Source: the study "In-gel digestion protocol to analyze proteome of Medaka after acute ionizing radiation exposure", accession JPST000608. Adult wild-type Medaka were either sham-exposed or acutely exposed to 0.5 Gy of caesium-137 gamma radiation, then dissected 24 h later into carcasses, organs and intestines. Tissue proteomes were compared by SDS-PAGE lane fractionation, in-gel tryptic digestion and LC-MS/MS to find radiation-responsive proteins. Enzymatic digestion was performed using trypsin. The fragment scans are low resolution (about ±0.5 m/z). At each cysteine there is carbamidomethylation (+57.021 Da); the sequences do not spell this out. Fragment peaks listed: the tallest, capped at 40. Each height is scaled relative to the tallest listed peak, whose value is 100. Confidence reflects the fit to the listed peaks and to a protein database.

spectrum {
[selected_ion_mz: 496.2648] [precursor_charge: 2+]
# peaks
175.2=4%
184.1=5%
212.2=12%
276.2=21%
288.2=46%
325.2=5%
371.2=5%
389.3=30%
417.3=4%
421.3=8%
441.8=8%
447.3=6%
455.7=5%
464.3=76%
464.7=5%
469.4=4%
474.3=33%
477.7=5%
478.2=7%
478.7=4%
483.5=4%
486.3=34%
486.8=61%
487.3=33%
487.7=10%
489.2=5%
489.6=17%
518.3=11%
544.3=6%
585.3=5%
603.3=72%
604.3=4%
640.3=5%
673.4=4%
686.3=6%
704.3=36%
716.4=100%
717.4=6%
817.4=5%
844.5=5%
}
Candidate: M(+15.99)KLEGELR
Estimated confidence: almost certain, 99%
Competing matches: none
Calculated monoisotopic mass: 990.5168 Da; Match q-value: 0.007; Order taken from the database: none
Explained peaks: y1 175.2, b2 276.2, y2 288.2, b3-H2O 371.2, b3 389.3, y3 417.3, y4 474.3, b4 518.3, y5-H2O 585.3, y5 603.3, y5 iso1 604.3, b6-H2O 686.3, b6 704.3, y6 716.4, y6 iso1 717.4, b7 817.4, y7 844.5